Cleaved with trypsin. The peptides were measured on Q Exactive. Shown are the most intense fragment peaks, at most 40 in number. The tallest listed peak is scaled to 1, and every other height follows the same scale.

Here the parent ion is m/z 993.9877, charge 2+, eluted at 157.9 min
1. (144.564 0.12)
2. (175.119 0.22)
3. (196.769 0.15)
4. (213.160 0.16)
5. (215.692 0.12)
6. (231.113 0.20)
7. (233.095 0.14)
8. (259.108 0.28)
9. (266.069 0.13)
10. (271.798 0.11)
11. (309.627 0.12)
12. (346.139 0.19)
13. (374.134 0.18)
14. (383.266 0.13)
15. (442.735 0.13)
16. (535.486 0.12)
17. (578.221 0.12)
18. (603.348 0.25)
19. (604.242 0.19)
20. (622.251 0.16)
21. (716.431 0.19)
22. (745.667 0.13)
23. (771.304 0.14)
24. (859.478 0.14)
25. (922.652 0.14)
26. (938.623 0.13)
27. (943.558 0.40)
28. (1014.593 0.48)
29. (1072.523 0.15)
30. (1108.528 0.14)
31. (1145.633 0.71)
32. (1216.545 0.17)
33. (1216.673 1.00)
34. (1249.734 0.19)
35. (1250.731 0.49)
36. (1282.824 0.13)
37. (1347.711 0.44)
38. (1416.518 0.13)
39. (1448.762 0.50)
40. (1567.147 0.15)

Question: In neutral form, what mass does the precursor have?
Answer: 1985.961 Da; that is (m/z − 1.00728) times 2.

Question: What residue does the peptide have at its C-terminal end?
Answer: Arginine, R.

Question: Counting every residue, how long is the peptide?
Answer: A total of 17 residues.

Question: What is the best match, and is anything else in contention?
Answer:
  EFDFTMAMANLISELVR, probability 99%

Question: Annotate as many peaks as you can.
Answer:
175.12	y(1) +R
603.35	y(5)
716.43	y(6) +I
943.56	y(8) +NL
1014.59	y(9) +A
1145.63	y(10) +M
1216.67	y(11) +A
1347.71	y(12) +M
1448.76	y(13) +T
771.30	b(6)
259.11	b(2)-H2O
374.13	b(3)-H2O
622.25	b(5)-H2O
213.16	int. LV
233.10	int. TM